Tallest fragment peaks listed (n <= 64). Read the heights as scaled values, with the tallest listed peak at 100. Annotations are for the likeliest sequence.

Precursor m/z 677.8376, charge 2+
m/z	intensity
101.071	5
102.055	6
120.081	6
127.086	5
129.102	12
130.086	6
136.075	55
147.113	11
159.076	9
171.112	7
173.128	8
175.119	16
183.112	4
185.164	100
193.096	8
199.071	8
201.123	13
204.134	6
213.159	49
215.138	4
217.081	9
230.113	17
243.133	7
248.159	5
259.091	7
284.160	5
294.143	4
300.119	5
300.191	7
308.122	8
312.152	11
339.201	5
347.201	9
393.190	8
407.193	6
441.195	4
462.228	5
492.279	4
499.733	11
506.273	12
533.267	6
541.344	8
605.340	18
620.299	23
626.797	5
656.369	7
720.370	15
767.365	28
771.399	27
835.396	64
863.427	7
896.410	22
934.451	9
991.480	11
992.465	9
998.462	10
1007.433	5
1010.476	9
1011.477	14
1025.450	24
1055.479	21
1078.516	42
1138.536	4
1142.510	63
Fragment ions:
* 175.119 = y1 +R
* 393.190 = y3 +M[+15.9949]A
* 506.273 = y4 +I
* 605.340 = y5 +V
* 720.370 = y6 +D
* 835.396 = y7 +N[+0.9840]
* 998.462 = y8 +Y
* 499.733 = y8²⁺
* 1055.479 = y9 +G
* 1142.510 = y10 +S
* 213.159 = b2 +VL
* 300.191 = b3 +S
* 541.344 = y5-CH4SO
* 656.369 = y6-CH4SO
* 771.399 = y7-CH4SO
* 991.480 = y9-CH4SO
* 1078.516 = y10-CH4SO
* 339.201 = b4-H2O
* 185.164 = a2
* 173.128 = int LS-CO
* 183.112 = int LS-H2O
* 201.123 = int LS
* 308.122 = int SGY
* 136.075 = immonium Y
Candidate: VLSGYN[+0.9840]DVIM[+15.9949]AR 99%
Molecular formula: C58H95N15O20S | Precursor error: +0.6 ppm | Protein: ornithine carbamoyltransferase (AXG93_2852s1150, A0A176WMB9) | Location: 181-192 | Residues whose order the peaks leave open: V1-L2, M10-A11

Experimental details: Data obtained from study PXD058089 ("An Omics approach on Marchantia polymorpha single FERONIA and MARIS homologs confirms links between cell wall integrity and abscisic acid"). The sample was obtained from Marchantia polymorpha. Conditions of this sample: run type: fraction series; material: thallus with rhizoids; pooled conditions: Tak-1, Tak-2, Mpfer-1, Mpmri-1; extract: strong cation exchange fractionation; fraction: SCX fraction 5. Enzyme used for proteolysis: trypsin. The mass spectrometer used was Q Exactive Plus, with HCD as the fragmentation method.